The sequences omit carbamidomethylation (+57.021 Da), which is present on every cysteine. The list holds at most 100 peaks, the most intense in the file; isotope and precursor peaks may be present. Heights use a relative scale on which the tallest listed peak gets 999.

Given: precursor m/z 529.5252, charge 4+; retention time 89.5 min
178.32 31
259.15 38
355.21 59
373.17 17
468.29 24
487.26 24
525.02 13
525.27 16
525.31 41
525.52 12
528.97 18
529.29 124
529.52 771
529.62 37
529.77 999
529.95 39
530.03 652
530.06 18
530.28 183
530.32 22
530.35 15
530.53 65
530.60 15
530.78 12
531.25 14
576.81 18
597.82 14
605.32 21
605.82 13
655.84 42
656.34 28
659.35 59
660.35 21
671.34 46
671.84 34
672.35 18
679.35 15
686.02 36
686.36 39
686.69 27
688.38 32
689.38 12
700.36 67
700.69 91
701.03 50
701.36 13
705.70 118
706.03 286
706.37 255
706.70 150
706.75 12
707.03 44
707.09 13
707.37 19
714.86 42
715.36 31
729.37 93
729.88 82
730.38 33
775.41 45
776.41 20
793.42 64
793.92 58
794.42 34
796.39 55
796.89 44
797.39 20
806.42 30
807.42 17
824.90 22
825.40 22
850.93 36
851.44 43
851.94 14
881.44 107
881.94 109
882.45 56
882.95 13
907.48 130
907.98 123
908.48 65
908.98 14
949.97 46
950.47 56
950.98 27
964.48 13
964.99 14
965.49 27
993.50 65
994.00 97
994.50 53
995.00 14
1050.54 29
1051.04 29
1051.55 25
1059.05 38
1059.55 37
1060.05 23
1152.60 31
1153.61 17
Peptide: ISHLGYSYITGTFKDLDGK - medium; ISHLGYSYITGTFKDIDGK - very low
I/L variants: identical fragment masses.
Precursor neutral mass: 2114.072 Da
Peak assignments, taking the likeliest candidate: 597.82 y11++; 679.35 y12++; 531.25 z5; 659.35 z6; 806.42 z7; 964.48 z9; 714.86 z13++; 796.39 z14++; 824.90 z15++; 881.44 z16++; 949.97 z17++; 671.34 b6; 355.21 c3; 468.29 c4; 525.31 c5; 775.41 c7; 1152.60 c10; 576.81 c10++; 605.32 c11++; 655.84 c12++; 729.37 c13++; 793.42 c14++; 850.93 c15++; 993.50 c18++; 660.35 z6+H; 807.42 z7+H; 965.49 z9+H; 525.02 precursor-H2O++++; 529.52 precursor++++; 705.70 precursor+++; 525.27 precursor-H2O++++ 13C; 525.52 precursor-H2O++++ 13C2; 529.77 precursor++++ 13C; 530.03 precursor++++ 13C2; 530.28 precursor++++ 13C3; 605.82 c11++ 13C; 656.34 c12++ 13C; 672.35 b6 13C; 706.03 precursor+++ 13C; 706.37 precursor+++ 13C2; 706.70 precursor+++ 13C3; 715.36 z13++ 13C; 729.88 c13++ 13C; 730.38 c13++ 13C2; 776.41 c7 13C; 793.92 c14++ 13C; 794.42 c14++ 13C2; 796.89 z14++ 13C; 797.39 z14++ 13C2; 825.40 z15++ 13C; 851.44 c15++ 13C; 851.94 c15++ 13C2; 881.94 z16++ 13C; 882.45 z16++ 13C2; 882.95 z16++ 13C3; 950.47 z17++ 13C; 950.98 z17++ 13C2; 994.00 c18++ 13C; 994.50 c18++ 13C2; 995.00 c18++ 13C3; 1153.61 c10 13C

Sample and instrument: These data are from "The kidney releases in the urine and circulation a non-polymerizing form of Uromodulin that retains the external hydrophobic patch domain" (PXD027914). Recorded for this sample: organism: Homo sapiens; method: Orbitrap Fusion Lumos, trypsin digest, EThcD. Proteolysis was carried out with trypsin. How were the ions fragmented? By EThcD.